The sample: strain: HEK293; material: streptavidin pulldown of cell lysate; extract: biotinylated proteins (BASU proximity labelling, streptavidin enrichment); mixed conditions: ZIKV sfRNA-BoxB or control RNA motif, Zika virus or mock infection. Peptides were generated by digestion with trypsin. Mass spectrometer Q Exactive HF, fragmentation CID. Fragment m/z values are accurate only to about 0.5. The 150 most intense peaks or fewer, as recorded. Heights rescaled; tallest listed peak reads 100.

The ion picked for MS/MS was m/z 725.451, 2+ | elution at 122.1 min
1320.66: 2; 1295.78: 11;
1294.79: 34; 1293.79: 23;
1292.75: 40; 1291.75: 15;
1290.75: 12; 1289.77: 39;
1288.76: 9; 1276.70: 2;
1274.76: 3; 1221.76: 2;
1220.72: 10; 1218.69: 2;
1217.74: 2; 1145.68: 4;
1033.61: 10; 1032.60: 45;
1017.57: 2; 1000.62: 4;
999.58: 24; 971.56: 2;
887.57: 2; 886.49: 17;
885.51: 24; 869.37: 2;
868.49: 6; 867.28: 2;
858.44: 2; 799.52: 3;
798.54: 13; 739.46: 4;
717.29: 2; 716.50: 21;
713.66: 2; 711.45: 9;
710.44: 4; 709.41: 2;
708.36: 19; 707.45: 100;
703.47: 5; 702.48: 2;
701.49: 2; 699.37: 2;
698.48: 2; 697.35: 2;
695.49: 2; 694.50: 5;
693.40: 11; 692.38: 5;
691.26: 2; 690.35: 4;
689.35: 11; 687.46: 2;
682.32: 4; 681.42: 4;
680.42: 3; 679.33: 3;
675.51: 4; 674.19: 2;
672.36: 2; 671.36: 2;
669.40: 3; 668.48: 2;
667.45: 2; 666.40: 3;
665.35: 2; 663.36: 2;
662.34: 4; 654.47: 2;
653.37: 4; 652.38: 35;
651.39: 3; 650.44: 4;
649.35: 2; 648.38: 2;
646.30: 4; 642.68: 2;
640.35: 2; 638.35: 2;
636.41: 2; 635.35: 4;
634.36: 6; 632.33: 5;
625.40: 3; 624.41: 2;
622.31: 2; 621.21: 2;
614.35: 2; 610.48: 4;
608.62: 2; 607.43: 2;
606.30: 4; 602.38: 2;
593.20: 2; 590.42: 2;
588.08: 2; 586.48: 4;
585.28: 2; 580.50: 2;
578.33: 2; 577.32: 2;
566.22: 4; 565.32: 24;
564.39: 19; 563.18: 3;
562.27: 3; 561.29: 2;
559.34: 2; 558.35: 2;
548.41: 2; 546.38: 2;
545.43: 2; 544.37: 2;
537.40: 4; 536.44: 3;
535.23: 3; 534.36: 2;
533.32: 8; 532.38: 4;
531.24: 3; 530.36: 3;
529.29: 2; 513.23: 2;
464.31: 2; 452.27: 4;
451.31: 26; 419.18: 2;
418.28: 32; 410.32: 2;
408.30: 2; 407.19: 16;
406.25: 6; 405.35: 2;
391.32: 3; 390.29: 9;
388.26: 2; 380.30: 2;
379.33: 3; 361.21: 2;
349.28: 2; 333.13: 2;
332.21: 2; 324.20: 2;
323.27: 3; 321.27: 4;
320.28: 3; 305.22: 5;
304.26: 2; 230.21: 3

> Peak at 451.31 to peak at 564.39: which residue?
A residue mass of 113.08, that of leucine or isoleucine (L/I), matches the observed gap of 113.08.

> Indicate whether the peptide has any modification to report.
Yes, modified as follows: a TMTpro tag on the N-terminus and a TMTpro tag on K7.

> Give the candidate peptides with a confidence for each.
(tmtpro)-LFSSFLK(tmtpro)
Certainty: firm, 99%

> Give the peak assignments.
451.31: y1 | 564.39: y2 | 711.45: y3 | 798.54: y4 | 885.51: y5 | 1032.60: y6 | 418.28: b1 | 565.32: b2 | 652.38: b3 | 739.46: b4 | 886.49: b5 | 999.58: b6 | 693.40: y3-H2O | 634.36: b3-H2O | 390.29: a1 | 537.40: a2 | 624.41: a3 | 971.56: a6 | 716.50: precursor-H2O^2 | 419.18: b1 13C | 452.27: y1 13C | 566.22: b2 13C | 653.37: b3 13C | 799.52: y4 13C | 887.57: b5 13C | 1000.62: b6 13C | 1033.61: y6 13C

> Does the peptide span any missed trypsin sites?
No.

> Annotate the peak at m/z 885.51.
It is y5 at m/z 885.51: the last 5 residues (SSFLK), charge 1+.